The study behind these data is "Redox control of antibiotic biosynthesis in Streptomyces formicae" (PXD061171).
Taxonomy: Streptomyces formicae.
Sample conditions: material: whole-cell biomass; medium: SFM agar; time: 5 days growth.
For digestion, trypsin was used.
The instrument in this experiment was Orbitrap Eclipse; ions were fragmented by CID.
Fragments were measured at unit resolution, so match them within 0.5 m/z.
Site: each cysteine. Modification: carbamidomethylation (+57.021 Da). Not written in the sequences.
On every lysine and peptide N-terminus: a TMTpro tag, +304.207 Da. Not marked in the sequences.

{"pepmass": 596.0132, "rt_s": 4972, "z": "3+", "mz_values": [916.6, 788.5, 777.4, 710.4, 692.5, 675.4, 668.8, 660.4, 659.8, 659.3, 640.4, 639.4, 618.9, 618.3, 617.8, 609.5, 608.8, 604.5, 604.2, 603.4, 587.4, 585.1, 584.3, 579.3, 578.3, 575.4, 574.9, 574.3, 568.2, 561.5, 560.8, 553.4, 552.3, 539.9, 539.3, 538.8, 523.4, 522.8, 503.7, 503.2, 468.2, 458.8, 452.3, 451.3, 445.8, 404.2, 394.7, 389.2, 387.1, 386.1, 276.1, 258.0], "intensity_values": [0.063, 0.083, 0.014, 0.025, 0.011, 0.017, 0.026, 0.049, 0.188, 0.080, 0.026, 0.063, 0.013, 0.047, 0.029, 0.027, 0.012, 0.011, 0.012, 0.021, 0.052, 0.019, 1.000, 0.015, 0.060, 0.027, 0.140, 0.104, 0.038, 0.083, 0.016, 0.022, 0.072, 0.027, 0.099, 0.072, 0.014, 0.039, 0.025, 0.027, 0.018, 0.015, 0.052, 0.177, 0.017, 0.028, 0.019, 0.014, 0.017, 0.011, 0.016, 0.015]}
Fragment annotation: y(1) = 451.3; b(8)^2 = 574.3; b(7)^2 = 538.8; y(2) = 552.3; y(3) = 639.4; b(9)^2 = 617.8; b(6)^2 = 503.2; y(3) iso1 = 640.4; y(4) = 710.4; y(2) iso1 = 553.4
Best candidate: FPEVLDAASTK - 90%
PTMs: only the fixed ones | Monoisotopic mass: 1785.0169 Da | Error: +0.5 ppm | Protein: Ribosomal RNA small subunit methyltransferase E (KY5_2667c, A0A291Q875) | Residues: 148-158 | Species: Streptomyces formicae | Precursor neutral mass: 1785.018 Da